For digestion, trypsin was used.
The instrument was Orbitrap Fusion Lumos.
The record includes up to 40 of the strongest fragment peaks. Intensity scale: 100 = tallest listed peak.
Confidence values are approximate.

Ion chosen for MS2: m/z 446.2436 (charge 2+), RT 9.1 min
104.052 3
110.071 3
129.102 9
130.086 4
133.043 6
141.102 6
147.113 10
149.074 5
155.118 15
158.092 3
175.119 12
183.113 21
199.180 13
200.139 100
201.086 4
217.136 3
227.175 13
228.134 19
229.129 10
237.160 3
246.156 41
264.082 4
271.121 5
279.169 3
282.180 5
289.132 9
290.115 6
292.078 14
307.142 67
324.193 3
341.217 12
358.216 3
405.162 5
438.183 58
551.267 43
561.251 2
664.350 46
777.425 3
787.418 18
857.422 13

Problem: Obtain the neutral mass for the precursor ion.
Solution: The calculation (m/z − 1.00728) × 2 returns 890.473 Da.

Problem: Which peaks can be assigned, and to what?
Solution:
a2 200.14
y2 307.14
y3 438.18
y5 664.35
y4 551.27
b2 228.13
int. MC(+57.02) 292.08
int. LL-CO 199.18
int. LL 227.18
b3 341.22
y1 147.11
y2-H2O 289.13
y1-H2O 129.10
immonium C(cam) 133.04
y2-NH3 290.12
int. IMC(+57.02) 405.16
y1-NH3 130.09
int. MC(+57.02)-CO 264.08
int. LIM 358.22
b3-NH3 324.19
immonium M 104.05

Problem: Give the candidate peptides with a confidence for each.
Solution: NLLIMC(+57.02)K (0.99)

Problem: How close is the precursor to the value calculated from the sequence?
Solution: The calculated value is m/z 446.2432, and the resulting error is +1.0 ppm.

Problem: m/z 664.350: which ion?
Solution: The m/z 664.350 peak is y5, meaning the last 5 residues (LIMCK), charge 1+.